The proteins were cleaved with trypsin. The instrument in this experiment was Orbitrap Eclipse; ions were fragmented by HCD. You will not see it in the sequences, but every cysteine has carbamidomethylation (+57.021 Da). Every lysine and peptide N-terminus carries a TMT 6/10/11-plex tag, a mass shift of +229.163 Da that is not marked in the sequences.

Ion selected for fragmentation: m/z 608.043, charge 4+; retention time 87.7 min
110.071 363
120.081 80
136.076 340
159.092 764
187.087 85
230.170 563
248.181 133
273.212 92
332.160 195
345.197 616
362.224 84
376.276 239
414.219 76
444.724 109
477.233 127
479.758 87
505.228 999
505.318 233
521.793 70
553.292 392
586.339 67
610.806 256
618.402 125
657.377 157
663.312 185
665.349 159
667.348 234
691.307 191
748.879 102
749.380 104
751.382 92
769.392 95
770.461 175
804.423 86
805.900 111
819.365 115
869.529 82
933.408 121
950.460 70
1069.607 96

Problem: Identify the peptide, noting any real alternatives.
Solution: N[+0.9840]CWQNYLDFHRCEK, high

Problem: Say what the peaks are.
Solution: 110.071 H immonium | 120.081 F immonium | 136.076 Y immonium | 159.092 W immonium | 230.170 whole tag | 345.197 b1 | 376.276 y1 | 477.233 a2 | 479.758 y5^2+ | 505.228 b2 | 505.318 y2 | 553.292 y6^2+ | 610.806 y7^2+ | 663.312 a3 | 665.349 y3 | 667.348 y8^2+ | 691.307 b3 | 748.879 y9^2+ | 749.380 y9^2+ iso1 | 804.423 y4-NH3 | 805.900 y10^2+ | 819.365 b4 | 933.408 b5

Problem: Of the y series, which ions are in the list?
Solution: y1, y2, y3, y5, y6, y7, y8, y9 and y10.